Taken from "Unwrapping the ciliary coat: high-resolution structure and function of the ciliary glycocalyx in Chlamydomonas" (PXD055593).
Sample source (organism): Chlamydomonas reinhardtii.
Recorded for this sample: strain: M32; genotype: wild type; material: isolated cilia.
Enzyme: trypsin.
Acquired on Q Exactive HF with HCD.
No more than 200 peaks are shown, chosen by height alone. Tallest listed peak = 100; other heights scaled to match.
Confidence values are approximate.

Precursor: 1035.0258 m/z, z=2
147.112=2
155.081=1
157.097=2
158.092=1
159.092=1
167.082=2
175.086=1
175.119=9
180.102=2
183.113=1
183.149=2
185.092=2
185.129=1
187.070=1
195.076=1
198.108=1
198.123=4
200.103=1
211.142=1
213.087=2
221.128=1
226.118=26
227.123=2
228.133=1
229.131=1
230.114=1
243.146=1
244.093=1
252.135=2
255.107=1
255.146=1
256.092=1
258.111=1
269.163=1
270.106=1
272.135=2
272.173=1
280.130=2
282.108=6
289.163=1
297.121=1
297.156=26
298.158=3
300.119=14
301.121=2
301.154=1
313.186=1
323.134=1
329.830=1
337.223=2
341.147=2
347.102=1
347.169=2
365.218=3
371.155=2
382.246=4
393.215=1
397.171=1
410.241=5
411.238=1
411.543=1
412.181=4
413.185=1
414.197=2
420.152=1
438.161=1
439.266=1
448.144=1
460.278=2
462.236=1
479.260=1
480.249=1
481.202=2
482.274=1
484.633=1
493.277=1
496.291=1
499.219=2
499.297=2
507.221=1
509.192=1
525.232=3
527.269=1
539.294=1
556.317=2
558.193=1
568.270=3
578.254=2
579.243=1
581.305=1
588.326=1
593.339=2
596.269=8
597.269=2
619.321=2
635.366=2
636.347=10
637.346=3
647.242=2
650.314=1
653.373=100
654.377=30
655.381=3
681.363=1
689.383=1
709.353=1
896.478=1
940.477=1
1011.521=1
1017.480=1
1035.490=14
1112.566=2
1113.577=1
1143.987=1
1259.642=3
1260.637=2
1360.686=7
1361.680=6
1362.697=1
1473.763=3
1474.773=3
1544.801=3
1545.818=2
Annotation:
y1 +R	175.119
y2 +N	289.163
y4 +PL	499.297
y5 +G	556.317
y6 +P	653.373
y9 +TAD	940.477
y10 +A	1011.521
y11 +T	1112.566
y12 +F	1259.642
y13 +T	1360.686
y14 +I	1473.763
y15 +A	1544.801
b2 +PS	185.092
b3 +D	300.119
b4 +P	397.171
b5 +Q	525.232
b6 +A	596.269
b7 +I	709.353
y1-NH3	158.092
y2-NH3	272.135
y4-NH3	482.274
y5-NH3	539.294
y6-NH3	636.347
b2-H2O	167.082
b3-H2O	282.108
b5-H2O	507.221
b6-H2O	578.254
b6-NH3	579.243
a2	157.097
a6	568.270
PG internal	155.081
PL-CO internal	183.149
AI internal	185.129
AD internal	187.070
PQ-CO internal	198.123
QA internal	200.103
PL internal	211.142
DP internal	213.087
PQ internal	226.118
LN internal	228.133
PGP internal	252.135
DPG internal	270.106
PQA internal	297.156
QAI internal	313.186
DPQ internal	341.147
PGPL internal	365.218
PQAI internal	410.241
DPQA internal	412.181
PGPLN internal	479.260
PQ internal M+1	227.123
PQA internal M+1	298.158
b3 M+1	301.121
DPQA internal M+1	413.185
b6 M+1	597.269
y6-NH3 M+1	637.346
y6 M+1	654.377
y6 M+2	655.381
y11 M+1	1113.577
y12 M+1	1260.637
y13 M+1	1361.680
y14 M+1	1474.773
Peptide: PSDPQAITFTATADPGPLNR, firm
Precursor mass error: +7.0 ppm | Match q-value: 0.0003 | Organism: Chlamydomonas reinhardtii | Neutral mass: 2068.037 Da | Order not fixed by the main ion series: P1-S2, T12-D14, P17-L18